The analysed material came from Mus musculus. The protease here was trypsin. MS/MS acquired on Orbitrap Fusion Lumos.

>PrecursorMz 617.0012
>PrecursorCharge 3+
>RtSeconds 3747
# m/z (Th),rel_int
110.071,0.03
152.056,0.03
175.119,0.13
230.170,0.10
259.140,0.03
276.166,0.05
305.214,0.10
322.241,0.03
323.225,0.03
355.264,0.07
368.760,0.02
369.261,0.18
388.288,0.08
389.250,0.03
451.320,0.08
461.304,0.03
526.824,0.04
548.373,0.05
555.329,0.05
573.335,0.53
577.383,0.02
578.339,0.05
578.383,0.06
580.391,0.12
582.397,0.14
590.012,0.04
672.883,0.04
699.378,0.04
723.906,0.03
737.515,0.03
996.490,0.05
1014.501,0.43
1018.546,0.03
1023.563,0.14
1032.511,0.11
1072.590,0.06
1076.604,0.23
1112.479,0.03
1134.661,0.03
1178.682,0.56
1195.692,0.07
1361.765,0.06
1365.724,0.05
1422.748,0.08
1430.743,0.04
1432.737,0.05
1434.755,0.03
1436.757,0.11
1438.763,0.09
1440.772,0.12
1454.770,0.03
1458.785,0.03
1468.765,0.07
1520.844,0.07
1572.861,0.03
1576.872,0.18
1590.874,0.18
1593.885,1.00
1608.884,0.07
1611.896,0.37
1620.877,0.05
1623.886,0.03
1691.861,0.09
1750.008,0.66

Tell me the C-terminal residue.
Arginine (R)

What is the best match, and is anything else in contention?
1. [TMTpro]-K[TMTpro]PSMGS[Phospho]PSLTR [very high]

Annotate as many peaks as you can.
y1 = 175.12 | y2-NH3 = 259.14 | y2 = 276.17 | intact tag = 305.21 | b1++ = 369.26 | y3 = 389.25 | b3++ = 461.30 | b4++ = 526.82 | b5++ = 555.33 | y5 = 573.34 | y7-H3PO4 = 699.38 | b1 = 737.52 | y10-H3PO4 = 1014.50 | y10 = 1112.48 | b6-H3PO4 = 1178.68

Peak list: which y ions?
y1, y2, y3, y5 and y10.

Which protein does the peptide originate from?
Tubby-related protein 4 (Tulp4, Q9JIL5), residues 572 to 582.